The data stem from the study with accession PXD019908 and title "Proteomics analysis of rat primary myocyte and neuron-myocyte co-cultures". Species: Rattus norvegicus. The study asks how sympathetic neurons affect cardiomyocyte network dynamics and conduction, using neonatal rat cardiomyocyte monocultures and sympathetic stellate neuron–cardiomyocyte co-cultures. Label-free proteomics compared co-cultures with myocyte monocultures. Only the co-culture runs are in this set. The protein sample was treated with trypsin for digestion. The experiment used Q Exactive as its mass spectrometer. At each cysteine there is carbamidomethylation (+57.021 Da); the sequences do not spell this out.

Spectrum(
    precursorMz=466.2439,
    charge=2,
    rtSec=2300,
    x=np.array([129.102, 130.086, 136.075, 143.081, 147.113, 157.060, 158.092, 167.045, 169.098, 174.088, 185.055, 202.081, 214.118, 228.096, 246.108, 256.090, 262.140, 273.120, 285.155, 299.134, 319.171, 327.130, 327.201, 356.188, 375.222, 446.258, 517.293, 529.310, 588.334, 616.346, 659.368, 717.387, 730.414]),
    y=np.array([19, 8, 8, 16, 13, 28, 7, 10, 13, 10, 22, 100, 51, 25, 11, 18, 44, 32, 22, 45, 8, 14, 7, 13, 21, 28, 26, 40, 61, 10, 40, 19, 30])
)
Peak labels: {"129.102": "y1-H2O", "130.086": "y1-NH3", "143.081": "internal AA", "147.113": "y1", "174.088": "a2", "185.055": "b2-NH3", "202.081": "b2", "214.118": "internal AAA", "256.090": "b3-NH3", "262.140": "y2", "273.120": "b3", "285.155": "internal AAAA", "327.130": "b4-NH3", "327.201": "internal AAAL", "375.222": "y3", "446.258": "y4", "517.293": "y5", "588.334": "y6", "659.368": "y7", "730.414": "y8"}
Peptide call: SNAAAAALDK
Chance of being right: 0.99
Runners-up: n/a
Modifications: none; Elemental formula: C38H66N12O15; Mass error: -4.1 ppm; Measured neutral mass: 930.473 Da; Stretches of unproven order: S1-N2